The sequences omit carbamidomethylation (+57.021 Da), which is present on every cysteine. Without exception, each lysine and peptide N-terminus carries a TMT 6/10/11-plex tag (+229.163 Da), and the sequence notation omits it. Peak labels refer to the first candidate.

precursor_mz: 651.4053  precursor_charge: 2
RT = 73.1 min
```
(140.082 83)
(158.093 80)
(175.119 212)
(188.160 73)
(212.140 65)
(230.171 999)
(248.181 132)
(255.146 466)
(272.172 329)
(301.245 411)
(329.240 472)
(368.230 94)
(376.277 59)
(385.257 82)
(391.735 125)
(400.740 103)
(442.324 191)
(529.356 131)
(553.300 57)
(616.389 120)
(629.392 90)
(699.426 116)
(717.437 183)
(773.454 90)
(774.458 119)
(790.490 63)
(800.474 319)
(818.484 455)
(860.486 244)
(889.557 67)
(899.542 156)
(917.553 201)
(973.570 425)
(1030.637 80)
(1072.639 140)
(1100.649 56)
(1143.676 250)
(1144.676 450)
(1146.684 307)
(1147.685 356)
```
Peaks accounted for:
  175.119 y1 +R
  272.172 y2 +P
  385.257 y3 +L
  773.454 y7
  860.486 y8 +S
  973.570 y9 +L
  329.240 b1 +V
  442.324 b2 +L
  529.356 b3 +S
  616.389 b4 +S
  717.437 b5 +T
  818.484 b6 +T
  917.553 b7 +V
  1030.637 b8 +L
  158.093 y1-NH3
  255.146 y2-NH3
  368.230 y3-NH3
  699.426 b5-H2O
  800.474 b6-H2O
  899.542 b7-H2O
  301.245 a1
  790.490 a6
  889.557 a7
  230.171 intact tag
Peptide: VLSSTTVLPR 0.99
Molecular formula: C55[13C]4H105N14[15N]O17; Calculated monoisotopic mass: 1300.7917 Da; Matched intensity: 71%; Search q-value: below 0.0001; Protein match: Paralemmin-1 (Palm, Q9Z0P4); Location: 186-195; Organism: Mus musculus; Precursor neutral mass: 1300.796 Da

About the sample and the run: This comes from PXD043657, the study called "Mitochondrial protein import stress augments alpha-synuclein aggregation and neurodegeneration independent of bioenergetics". The biological source of the sample is Mus musculus. The sample: material: spinal cord, Triton X-100 insoluble fraction; extract: 0.5% Triton X-100 insoluble fraction. Proteolytic enzyme: trypsin. Which instrument? Orbitrap Fusion Lumos.